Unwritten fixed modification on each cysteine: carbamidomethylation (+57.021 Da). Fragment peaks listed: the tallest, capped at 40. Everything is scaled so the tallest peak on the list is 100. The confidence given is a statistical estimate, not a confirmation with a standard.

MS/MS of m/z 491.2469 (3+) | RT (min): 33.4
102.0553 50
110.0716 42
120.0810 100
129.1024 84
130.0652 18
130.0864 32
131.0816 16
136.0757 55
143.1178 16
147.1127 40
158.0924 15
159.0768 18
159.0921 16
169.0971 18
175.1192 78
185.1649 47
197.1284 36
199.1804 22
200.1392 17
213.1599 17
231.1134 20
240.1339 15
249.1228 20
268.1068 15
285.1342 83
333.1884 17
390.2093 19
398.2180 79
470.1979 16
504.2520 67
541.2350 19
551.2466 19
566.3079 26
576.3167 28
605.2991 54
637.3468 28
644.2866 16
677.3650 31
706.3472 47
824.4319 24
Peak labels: 175.1192 [y1 +R], 390.2093 [y3 +NT], 504.2520 [y4 +N], 605.2991 [y5 +T], 706.3472 [y6 +T], 285.1342 [b2 +FH], 398.2180 [b3 +L], 566.3079 [b5 +PA], 637.3468 [b6 +A], 158.0924 [y1-17], 169.0971 [int. PA], 240.1339 [int. PAA], 102.0553 [imm E], 110.0716 [imm H], 120.0810 [imm F]
Possible peptides:
  FHLPAAETTNNTR	99%
Modified residues: none; Calculated mass: 1470.7215 Da; Bond coverage: 9 of 12

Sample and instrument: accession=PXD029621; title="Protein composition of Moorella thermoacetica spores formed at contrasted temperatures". This sample is of Moorella thermoacetica ATCC 39073 origin. Sample conditions: strain: ATCC 39073; material: spores; treatment: sporulation at 55 °C; medium: meat liver agar; extract: total spore protein extract. Digestion of the proteins employed trypsin. These are HCD spectra acquired on Exactive Plus.